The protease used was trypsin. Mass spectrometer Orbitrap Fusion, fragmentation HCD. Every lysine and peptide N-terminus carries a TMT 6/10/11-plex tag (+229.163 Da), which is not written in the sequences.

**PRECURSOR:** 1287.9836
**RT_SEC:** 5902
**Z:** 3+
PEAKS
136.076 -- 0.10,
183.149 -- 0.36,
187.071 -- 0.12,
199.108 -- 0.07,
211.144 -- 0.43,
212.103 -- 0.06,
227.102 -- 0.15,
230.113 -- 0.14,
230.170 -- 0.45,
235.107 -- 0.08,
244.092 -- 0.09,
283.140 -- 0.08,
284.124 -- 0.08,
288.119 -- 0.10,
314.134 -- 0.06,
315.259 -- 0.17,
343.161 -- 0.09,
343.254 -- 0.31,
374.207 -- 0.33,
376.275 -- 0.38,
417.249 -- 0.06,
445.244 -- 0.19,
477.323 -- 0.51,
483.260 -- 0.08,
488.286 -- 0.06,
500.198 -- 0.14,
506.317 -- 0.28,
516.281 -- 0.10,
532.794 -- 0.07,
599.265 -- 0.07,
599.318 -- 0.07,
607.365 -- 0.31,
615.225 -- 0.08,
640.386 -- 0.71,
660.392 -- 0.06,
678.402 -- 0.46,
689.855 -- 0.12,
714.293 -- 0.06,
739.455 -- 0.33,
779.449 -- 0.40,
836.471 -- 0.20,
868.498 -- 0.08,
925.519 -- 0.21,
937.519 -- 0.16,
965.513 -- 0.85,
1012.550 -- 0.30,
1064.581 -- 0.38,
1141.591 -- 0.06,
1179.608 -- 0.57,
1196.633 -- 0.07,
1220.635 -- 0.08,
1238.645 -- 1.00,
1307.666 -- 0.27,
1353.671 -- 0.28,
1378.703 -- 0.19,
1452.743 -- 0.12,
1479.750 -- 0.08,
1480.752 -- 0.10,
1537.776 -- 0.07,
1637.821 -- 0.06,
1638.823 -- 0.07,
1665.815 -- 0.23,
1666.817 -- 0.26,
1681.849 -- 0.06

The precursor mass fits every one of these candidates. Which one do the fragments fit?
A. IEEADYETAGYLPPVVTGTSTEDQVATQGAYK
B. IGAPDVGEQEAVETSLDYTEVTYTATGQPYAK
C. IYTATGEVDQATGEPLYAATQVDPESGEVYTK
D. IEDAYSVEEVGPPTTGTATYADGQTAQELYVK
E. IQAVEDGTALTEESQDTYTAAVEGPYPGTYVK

C, which is IYTATGEVDQATGEPLYAATQVDPESGEVYTK.

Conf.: confident
Fragment matches:
| m/z | ion |
|---|---|
| 1238.645 | y9 |
| 965.513 | b7 |
| 640.386 | y3 |
| 1179.608 | b9 |
| 477.323 | y2 |
| 678.402 | b4 |
| 230.170 | intact tag |
| 211.144 | int. PL |
| 779.449 | b5 |
| 1064.581 | b8 |
| 376.275 | y1 |
| 183.149 | int. PL-28 |
| 739.455 | y4 |
| 374.207 | int. PLY |
| 607.365 | b3 |
| 343.254 | b1 |
| 1012.550 | y7 |
| 1353.671 | y10 |
| 506.317 | b2 |
| 1307.666 | b10 |
| 1666.817 | b14 M+1 |
| 1665.815 | b14 |
| 925.519 | y6 |
| 836.471 | b6 |
| 1378.703 | b11 |
| 445.244 | int. PLYA |
| 315.259 | a1 |
| 937.519 | a7 |
| 227.102 | int. EP |
| 230.113 | int. TQ |
| 500.198 | int. PESGE |
| 187.071 | int. GE |
| 1452.743 | y11 |
| 136.076 | immonium Y |
| 288.119 | int. TGE |
| 1480.752 | b12 M+1 |
| 516.281 | int. PLYAA |
| 244.092 | int. DQ |
| 343.161 | int. VDQ |
| 235.107 | int. YA |
| 1220.635 | y9-18 |
| 284.124 | int. GEP |
| 1479.750 | b12 |
| 868.498 | y5 |
| 1638.823 | a14 M+1 |
| 599.265 | int. PESGEV |
| 199.108 | int. EP-28 |
| 660.392 | b4-18 |
| 1141.591 | y8 |
| 314.134 | int. PES |
| 1637.821 | a14 |
| 1681.849 | y13 |
| 212.103 | int. TQ-18 |